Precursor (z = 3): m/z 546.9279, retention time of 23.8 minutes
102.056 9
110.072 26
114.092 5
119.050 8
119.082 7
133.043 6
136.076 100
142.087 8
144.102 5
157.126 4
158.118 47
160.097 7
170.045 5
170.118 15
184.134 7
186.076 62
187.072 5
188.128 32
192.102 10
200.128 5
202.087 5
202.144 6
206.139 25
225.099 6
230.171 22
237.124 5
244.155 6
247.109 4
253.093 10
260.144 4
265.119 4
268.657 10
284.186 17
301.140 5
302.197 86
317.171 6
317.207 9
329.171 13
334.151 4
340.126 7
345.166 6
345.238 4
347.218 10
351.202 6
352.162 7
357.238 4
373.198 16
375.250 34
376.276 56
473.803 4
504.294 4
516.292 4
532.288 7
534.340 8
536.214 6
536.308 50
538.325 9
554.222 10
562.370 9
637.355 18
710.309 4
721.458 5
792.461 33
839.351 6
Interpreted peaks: y1 (376.28), y2 (536.31), y2^2 (268.66), y3 (637.36), b3 (352.16), b5 (554.22), b7 (710.31), b8 (839.35), y2-NH3^2 (260.14), b3-H2O (334.15), b5-H2O (536.21), int. DHS (340.13), immonium E (102.06), immonium H (110.07), immonium C(cam) (133.04), immonium Y (136.08), cleaved tag (230.17)
Interpretation: VDHSDVGEYTC(+57.02)K(+229.16)
Chance of being right: 99%
Modifications: carbamidomethylation on C11 and a TMT 6/10/11-plex tag on K12 | Calculated monoisotopic mass: 1637.7558 Da | Intensity explained: 36% | Backbone bonds with an ion: 7 of 11 | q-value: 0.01 | Protein: Titin (Ttn, A2ASS6) | Location: 7970-7981

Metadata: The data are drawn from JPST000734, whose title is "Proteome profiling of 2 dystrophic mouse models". Sample from Mus musculus. Recorded for this sample: strain: C57BL/6 background; material: tibialis anterior muscle; health: mixed: healthy and Duchenne muscular dystrophy models; time: 16 weeks of age; multiplexed genotypes: wild type, mdx, mdx52 (3 mice each); fraction: IEF fraction 44. Peptides were generated by digestion with trypsin. Fragment spectra were generated by HCD and measured on Q Exactive.